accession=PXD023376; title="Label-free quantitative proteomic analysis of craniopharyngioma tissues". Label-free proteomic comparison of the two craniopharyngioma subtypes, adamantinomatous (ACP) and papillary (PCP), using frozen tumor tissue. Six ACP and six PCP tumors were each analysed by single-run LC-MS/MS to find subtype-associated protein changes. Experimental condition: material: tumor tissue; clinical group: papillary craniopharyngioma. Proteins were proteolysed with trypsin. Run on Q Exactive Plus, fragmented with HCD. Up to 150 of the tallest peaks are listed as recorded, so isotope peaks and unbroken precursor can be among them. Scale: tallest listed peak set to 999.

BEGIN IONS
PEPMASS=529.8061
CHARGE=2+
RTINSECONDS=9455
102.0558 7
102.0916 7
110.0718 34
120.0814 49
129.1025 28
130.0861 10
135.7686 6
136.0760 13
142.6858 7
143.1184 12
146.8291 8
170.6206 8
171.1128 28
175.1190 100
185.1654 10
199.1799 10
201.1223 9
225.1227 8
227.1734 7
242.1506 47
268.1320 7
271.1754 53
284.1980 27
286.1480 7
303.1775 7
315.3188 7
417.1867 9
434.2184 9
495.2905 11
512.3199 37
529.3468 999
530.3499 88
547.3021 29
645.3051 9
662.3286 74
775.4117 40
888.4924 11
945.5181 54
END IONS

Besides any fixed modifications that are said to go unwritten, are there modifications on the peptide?
Nope.

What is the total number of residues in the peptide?
The peptide has 9 residues.

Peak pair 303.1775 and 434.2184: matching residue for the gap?
That is a gap of 131.0409, so it matches methionine (M) (residue mass 131.0405).

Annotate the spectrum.
175.1190 y1 | 662.3286 y5 | 945.5181 y8 | 775.4117 y6 | 547.3021 y4 | 171.1128 b2 | 284.1980 b3 | 143.1184 a2 | 888.4924 y7 | 199.1799 int LL-CO | 417.1867 y3-NH3 | 434.2184 y3 | 645.3051 y5-NH3 | 227.1734 int LL | 286.1480 y2-NH3 | 303.1775 y2

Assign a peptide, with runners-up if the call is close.
#1 IGLLDLMQR - confident